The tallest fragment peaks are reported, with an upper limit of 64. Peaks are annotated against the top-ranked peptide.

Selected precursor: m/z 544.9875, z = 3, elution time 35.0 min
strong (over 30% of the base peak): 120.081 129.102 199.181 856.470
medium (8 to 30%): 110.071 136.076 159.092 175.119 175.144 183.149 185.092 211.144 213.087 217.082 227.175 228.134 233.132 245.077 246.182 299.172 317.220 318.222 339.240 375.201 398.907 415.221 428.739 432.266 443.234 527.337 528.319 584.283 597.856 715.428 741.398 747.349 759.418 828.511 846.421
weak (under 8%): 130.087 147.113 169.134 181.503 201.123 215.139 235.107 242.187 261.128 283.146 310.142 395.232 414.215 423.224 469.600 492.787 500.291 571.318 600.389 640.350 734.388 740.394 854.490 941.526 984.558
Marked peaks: {"136.076": "imm. Y", "175.119": "y1", "199.181": "a2", "227.175": "b2", "310.142": "int(PDP)", "339.240": "int(PLK)", "423.224": "int(LPDP)", "428.739": "y7^2", "469.600": "y12^3", "492.787": "y8^2", "597.856": "y10^2", "759.418": "y6", "856.470": "y7", "984.558": "y8"}
Best hit: LLPDPLKPPYVQPR
Confidence: good, 90%
Modifications: none
Formula: C78H125N19O19
Theoretical neutral mass: 1631.9399 Da
Error: +0.5 ppm
From protein: Mitochondrial import inner membrane translocase subunit TIM50-C (ttm50, Q9W4V8)
Position in protein: 215-228
Observed mass: 1631.941 Da
Stretches of unproven order: P3-D4, P5-L6, P9-P13

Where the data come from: Taxonomy: Drosophila melanogaster. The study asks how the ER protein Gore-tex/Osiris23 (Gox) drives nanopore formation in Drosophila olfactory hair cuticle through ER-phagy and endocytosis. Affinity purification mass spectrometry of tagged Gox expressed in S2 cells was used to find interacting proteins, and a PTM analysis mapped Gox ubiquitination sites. Conditions of this sample: strain: Schneider 2 (S2) cells; material: cultured cells; medium: Sf-900II serum-free medium. Digestion: trypsin.